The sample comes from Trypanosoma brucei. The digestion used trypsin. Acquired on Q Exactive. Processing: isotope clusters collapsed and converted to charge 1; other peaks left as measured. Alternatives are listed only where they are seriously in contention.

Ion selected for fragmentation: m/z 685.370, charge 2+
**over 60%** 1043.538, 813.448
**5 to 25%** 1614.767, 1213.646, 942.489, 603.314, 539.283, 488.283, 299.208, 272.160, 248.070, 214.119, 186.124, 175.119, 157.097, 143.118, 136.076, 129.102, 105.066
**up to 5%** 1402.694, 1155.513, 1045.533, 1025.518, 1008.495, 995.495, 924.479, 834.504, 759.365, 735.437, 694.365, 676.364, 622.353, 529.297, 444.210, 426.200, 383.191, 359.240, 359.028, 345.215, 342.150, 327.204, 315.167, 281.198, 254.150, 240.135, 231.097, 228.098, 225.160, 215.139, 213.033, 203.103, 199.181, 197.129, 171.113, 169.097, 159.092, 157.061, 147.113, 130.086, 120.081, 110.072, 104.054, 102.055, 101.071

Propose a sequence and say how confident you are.
1. GVGITEPIDEIAR 0.99

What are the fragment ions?
102.06 = imm(E); 129.10 = a2; 143.12 = GI-CO internal; 157.10 = b2; 171.11 = GI internal; 175.12 = y1; 186.12 = a3; 197.13 = IT-H2O internal; 203.10 = TE-CO internal; 214.12 = b3; 215.14 = IT internal; 231.10 = TE internal; 254.15 = GIT-H2O internal; 272.16 = GIT internal; 299.21 = a4; 327.20 = b4; 359.24 = y3; 488.28 = y4; 539.28 = b6-H2O; 603.31 = y5; 676.36 = precursor-H2O²⁺; 813.45 = y7; 924.48 = y8-H2O; 942.49 = y8; 1025.52 = y9-H2O; 1043.54 = y9; 1213.65 = y11

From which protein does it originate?
Intraflagellar transport protein 27 homolog (Tb927.3.5550, Q580S0), residues 154 to 166.

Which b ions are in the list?
b2, b3 and b4.

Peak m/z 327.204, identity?
Ion b4 is the peak at m/z 327.204: the first 4 residues (GVGI), charge 1+.

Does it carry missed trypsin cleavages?
No missed sites.